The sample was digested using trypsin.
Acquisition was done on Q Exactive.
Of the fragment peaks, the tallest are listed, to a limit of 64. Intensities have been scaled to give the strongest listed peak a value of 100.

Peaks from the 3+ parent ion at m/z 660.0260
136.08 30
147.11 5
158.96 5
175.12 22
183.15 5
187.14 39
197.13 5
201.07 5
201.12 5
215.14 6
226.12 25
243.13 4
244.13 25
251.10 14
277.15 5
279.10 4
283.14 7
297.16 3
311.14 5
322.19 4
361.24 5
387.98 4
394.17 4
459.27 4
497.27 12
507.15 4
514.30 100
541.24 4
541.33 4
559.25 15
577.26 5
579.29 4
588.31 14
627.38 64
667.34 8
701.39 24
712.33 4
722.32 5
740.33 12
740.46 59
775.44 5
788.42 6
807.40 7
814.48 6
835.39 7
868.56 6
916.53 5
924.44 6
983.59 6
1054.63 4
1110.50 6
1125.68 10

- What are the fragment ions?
  imm. Y 136.08, y1+ 175.12, internal-IE-CO 215.14, internal-IE 243.13, internal-DK 244.13, internal-YI 277.15, internal-FY 311.14, y4-NH3+ 497.27, y4+ 514.30, b5-H2O+ 559.25, b5+ 577.26, y5+ 627.38, b12-H2O++ 667.34, a6+ 712.33, b6-H2O+ 722.32, b6+ 740.33, y6+ 740.46, b7-H2O+ 835.39, y7+ 868.56, b8+ 924.44, y8+ 983.59, y9+ 1054.63, b10+ 1110.50, y10+ 1125.68

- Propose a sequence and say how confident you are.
  EGDKFYIAADKLLPIER
Probability correct: 99%
Alternative assignments: n/a

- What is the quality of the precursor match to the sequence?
  The error is -0.5 ppm, given a calculated m/z of 660.0263.

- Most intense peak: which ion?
  m/z 514.30 is y4+: the last 4 residues (PIER), charge 1+.

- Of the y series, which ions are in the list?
  y1, y4, y5, y6, y7, y8, y9 and y10.